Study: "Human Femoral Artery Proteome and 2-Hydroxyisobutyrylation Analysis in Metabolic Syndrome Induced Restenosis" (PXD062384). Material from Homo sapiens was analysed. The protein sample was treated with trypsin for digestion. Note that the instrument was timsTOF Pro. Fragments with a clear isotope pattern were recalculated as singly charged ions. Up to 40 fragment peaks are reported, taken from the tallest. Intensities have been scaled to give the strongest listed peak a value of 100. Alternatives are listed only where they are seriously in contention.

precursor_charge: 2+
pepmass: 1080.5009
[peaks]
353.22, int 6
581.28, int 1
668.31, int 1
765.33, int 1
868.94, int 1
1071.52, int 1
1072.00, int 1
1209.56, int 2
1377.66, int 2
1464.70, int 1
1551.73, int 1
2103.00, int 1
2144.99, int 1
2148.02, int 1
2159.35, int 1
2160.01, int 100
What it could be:
1. YTC[Carbamidomethyl]LASSPAGDDDKEYLVR, tentative
Precursor neutral mass: 2158.987 Da
Interpreted peaks: 765.33 b7-H2O, 1072.00 prec-NH3²⁺, 1209.56 y10, 1377.66 y12, 1464.70 y13, 1551.73 y14